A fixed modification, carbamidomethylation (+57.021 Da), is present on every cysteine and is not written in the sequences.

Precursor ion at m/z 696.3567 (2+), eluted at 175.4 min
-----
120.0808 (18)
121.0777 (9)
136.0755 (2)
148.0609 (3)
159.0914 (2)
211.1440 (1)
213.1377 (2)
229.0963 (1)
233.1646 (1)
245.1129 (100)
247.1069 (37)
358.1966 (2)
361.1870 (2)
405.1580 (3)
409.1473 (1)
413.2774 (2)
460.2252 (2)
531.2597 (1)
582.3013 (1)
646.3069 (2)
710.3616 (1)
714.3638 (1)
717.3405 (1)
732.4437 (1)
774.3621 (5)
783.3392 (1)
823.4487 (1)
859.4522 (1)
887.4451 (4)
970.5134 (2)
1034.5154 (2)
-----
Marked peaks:
Imm-F: 120.0808
y(1): 148.0609
Imm-W: 159.0914
internal-IP: 211.1440
y(2): 245.1129
y(3): 358.1966
b(3): 405.1580
b(6)-CH4SO: 582.3013
b(6): 646.3069
b(8)-CH4SO: 710.3616
b(7): 717.3405
b(8): 774.3621
b(9)-CH4SO: 823.4487
a(9): 859.4522
b(9): 887.4451
b(10)-CH4SO: 970.5134
b(10): 1034.5154
Call: WAM(+15.99)LGAAGIFIPE - 99%
PTMs: oxidation on M3
Intensity explained: 70%
Cleavages seen: 8 of 12
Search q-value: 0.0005
Cleavage: one end was not made by the enzyme

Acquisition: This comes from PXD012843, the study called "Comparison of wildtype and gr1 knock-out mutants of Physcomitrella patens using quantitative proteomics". The origin of the sample is Physcomitrium patens. Experimental condition: material: protonema; treatment: low light; mixed genotypes: wild type background (plastid roGFP2 sensor line) and gr1 knockout. The sample was digested using trypsin. Data were collected with HCD fragmentation on Q Exactive.